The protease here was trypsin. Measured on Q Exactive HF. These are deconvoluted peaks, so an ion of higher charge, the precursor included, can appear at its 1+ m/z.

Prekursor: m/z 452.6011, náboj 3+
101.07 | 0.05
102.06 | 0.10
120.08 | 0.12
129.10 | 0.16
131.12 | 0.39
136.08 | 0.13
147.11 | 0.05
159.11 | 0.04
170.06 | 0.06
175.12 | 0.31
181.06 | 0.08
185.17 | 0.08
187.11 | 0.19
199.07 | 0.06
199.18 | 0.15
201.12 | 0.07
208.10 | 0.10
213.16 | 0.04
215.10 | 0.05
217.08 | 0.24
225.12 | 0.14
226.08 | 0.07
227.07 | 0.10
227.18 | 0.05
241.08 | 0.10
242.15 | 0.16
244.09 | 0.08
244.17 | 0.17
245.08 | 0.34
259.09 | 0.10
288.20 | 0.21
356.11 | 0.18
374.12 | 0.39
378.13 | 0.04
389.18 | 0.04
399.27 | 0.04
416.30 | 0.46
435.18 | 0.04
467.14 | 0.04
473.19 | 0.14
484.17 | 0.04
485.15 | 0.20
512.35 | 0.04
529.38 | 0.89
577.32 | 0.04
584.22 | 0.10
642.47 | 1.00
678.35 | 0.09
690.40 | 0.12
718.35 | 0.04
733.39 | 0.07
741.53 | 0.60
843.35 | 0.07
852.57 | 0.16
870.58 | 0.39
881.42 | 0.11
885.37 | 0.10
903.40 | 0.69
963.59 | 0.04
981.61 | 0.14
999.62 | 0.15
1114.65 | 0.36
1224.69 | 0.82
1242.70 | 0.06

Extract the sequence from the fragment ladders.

Precursor record: m/z 452.6011 | charge 3+ | neutral mass 1354.781 Da.

We read the y series from the C-terminus, starting from water plus a proton (19.018):
y1 175.12: +156.10 = R
y2 288.20: +113.08 = L/I
y3 416.30: +128.10 = K
y4 529.38: +113.08 = L/I
y5 642.47: +113.09 = L/I
y6 741.53: +99.06 = V
y7 870.58: +129.05 = E
y8 999.62: +129.04 = E
y9 1114.65: +115.03 = D
y10 1242.70: +128.05 = Q
Step from the last y ion to MH+: 113.09 = L/I

The spectrum matches LQDEEVILKLR, whose calculated mass is 1354.782 Da. The steps do not tell L from I, so the letters chosen there are not shown by the ladders.

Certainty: almost certain
Interpreted peaks:
ion	m/z
y1	175.12
y2	288.20
y3	416.30
y4	529.38
y5	642.47
y6	741.53
y7	870.58
y8	999.62
y9	1114.65
y10	1242.70
b2	242.15
y3-17	399.27
y4-17	512.35
y7-18	852.57
y8-18	981.61
y10-18	1224.69
b2-17	225.12
int VI-28	185.17
int IL-28	199.18
int VI	213.16
int DE-28	217.08
int DE-18	227.07
int IL	227.18
int EE-18	241.08
int QD	244.09
int DE	245.08
int EE	259.09
int DEE-18	356.11
int DEE	374.12
int DEEV	473.19
imm(Q)	101.07
imm(E)	102.06